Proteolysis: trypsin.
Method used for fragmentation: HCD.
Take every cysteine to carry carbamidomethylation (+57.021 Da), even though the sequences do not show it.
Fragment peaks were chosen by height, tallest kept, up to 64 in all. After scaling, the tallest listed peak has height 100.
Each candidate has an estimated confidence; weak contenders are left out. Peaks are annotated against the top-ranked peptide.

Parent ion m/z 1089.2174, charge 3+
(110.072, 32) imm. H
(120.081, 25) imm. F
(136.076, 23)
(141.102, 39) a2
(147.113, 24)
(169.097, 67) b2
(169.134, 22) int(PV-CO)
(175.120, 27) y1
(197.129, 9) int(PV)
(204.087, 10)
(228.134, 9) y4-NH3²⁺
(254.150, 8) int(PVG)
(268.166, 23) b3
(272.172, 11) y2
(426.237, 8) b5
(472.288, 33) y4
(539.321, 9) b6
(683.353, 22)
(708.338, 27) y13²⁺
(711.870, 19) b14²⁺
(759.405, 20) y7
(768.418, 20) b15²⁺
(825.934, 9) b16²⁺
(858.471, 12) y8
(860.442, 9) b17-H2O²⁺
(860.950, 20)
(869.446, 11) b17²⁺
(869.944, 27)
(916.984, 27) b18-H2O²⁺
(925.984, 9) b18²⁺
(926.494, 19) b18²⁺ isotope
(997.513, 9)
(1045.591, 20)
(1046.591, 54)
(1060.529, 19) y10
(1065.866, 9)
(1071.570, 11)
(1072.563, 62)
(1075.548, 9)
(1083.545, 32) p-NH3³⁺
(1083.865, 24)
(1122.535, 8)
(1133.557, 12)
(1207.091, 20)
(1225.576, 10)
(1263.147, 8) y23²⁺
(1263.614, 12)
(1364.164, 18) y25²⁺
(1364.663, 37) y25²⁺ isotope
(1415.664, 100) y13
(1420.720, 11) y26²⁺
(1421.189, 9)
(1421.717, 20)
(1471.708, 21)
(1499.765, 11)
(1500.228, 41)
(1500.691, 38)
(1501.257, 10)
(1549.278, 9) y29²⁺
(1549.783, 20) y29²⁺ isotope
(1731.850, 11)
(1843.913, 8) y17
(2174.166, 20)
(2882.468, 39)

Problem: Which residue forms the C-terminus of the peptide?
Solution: The residue is arginine (R).

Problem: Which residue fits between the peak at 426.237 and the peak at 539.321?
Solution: The gap amounts to 113.084; the matching residue is leucine or isoleucine (L/I) at residue mass 113.084.

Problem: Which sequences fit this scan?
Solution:
1. APVGTLSDIFGNLHLDSLPEESDVATDSIPR (prob. 99%)